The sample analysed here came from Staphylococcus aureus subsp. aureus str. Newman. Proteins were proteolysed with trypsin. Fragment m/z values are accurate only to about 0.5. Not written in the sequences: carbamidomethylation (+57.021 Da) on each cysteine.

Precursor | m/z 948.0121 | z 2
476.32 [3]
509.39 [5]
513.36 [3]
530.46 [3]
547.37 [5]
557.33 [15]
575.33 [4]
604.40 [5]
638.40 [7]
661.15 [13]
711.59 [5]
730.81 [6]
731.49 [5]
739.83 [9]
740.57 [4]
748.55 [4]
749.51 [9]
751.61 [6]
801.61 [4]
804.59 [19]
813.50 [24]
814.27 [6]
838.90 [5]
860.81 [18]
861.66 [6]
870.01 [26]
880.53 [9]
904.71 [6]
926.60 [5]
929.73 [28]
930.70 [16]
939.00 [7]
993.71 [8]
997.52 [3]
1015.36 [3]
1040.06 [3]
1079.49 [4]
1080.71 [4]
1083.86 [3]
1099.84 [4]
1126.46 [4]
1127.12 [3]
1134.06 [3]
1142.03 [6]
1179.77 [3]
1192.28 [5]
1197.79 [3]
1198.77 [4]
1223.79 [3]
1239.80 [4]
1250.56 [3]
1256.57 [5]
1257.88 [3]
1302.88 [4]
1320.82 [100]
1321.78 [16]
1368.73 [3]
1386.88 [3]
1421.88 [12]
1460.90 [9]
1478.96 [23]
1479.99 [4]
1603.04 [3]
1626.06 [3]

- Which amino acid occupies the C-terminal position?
  The residue is lysine (K).

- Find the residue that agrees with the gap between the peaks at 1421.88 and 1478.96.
  The peaks are 57.08 apart, matching glycine (G) with residue mass 57.02.

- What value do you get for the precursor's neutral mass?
  Take the m/z, subtract 1.00728, multiply what remains by 2, and you get 1894.010 Da.

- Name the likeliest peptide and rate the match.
  GVLFGTPTELEIEFSKK
Chance of being right: 99%
Alternative assignments: nothing close

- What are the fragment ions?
  y4 = 509.39, y5 = 638.40, y6 = 751.61, y7 = 880.53, y8 = 993.71, y10 = 1223.79, y11 = 1320.82, y11(2+) = 661.15, y12 = 1421.88, y12(2+) = 711.59, y13 = 1478.96, y13(2+) = 739.83, y14 = 1626.06, y14(2+) = 813.50, y15(2+) = 870.01, b6 = 575.33, b12 = 1257.88, b13 = 1386.88, y11-H2O = 1302.88, y13-H2O = 1460.90, y14-H2O(2+) = 804.59, b6-H2O = 557.33, b10-H2O = 997.52, b12-H2O = 1239.80, b13-H2O = 1368.73, b15-H2O = 1603.04, a6 = 547.37, y11 iso1 = 1321.78, y13 iso1 = 1479.99

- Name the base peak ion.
  It is y11 at m/z 1320.82: the last 11 residues (PTELEIEFSKK), charge 1+.

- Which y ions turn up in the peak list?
  y4, y5, y6, y7, y8, y10, y11, y12, y13, y14 and y15.

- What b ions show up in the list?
  b6, b12 and b13.

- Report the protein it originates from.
  Glutamate-1-semialdehyde 2,1-aminomutase 2 (hemL2, A6QI46), residues 85 to 101.